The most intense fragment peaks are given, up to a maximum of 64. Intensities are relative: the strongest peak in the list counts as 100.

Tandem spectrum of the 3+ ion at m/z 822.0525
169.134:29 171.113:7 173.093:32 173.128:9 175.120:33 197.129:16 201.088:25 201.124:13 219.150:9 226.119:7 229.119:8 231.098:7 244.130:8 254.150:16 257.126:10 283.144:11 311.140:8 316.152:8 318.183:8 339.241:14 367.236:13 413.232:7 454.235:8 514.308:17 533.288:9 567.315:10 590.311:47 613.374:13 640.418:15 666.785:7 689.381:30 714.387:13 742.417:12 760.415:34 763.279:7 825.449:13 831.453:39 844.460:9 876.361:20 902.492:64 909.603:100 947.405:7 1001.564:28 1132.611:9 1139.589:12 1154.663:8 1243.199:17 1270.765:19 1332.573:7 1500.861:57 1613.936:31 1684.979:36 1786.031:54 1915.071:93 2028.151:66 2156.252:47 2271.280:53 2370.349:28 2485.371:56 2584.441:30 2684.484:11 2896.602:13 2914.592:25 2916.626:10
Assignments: 175.120 -> y1+, 283.144 -> a2+, 311.140 -> b2+, 533.288 -> y4+, 590.311 -> y5+, 689.381 -> y6+, 760.415 -> y7+, 763.279 -> b5+, 831.453 -> y8+, 876.361 -> b6+, 902.492 -> y9+, 947.405 -> b7+, 1001.564 -> y10+, 1132.611 -> y11+, 1332.573 -> b10+
Best match: YFEC[+57.0215]YIAEQQMVAAAVGMQVR
Match confidence: 0.99
Theoretical neutral mass: 2463.1385 Da; Precursor error: -1.2 ppm; Matched intensity: 24%; Protein: Transketolase 2 (tktB, A0ABY3YVY9); Position in protein: 359-379; Measured neutral mass: 2463.136 Da; Residues the ladder does not order: Y1-F2, E3-Y5, E8-Q10, M18-V20

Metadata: Sampled organism(s): Streptomyces rimosus subsp. rimosus. The sample: material: cells. Digestion was done with trypsin. Source instrument: Q Exactive HF. These are deconvoluted peaks, so an ion of higher charge, the precursor included, can appear at its 1+ m/z.